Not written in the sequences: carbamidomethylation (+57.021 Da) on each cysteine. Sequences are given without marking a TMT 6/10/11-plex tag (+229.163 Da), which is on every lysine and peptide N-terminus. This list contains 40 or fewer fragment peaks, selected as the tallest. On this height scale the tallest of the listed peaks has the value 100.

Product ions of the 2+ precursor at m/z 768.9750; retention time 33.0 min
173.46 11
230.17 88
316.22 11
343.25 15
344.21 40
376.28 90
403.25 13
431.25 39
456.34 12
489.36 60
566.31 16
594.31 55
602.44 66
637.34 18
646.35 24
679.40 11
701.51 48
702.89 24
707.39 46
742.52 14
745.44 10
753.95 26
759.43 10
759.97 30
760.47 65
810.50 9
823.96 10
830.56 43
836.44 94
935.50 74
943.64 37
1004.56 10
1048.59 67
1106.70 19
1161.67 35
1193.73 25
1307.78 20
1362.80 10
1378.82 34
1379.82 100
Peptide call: NSYLEVLLK 99%
Backbone bonds with an ion: 8 of 8
Protein: Protein disulfide-isomerase A6 (PDIA6, Q15084)
Position in protein: 314-322
Residues whose order the peaks leave open: none
Ions assigned: 836.44 is b5, 376.28 is y1, 230.17 is tag ion, 935.50 is b6, 1048.59 is b7, 602.44 is y3, 760.47 is p-NH3 2+, 489.36 is y2, 594.31 is b3, 701.51 is y4, 707.39 is b4, 830.56 is y5, 344.21 is b1, 431.25 is b2, 943.64 is y6, 1161.67 is b8, 759.97 is p-H2O 2+, 1193.73 is y8, 1106.70 is y7, 566.31 is a3, 403.25 is a2, 316.22 is a1, 679.40 is a4

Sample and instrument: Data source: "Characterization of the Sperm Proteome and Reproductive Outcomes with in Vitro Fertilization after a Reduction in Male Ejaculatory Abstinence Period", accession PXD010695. In terms of species, the sample is from Homo sapiens. The sample: material: sperm from semen; clinical group: normal. Cleaved with trypsin. Instrument: Orbitrap Fusion, HCD.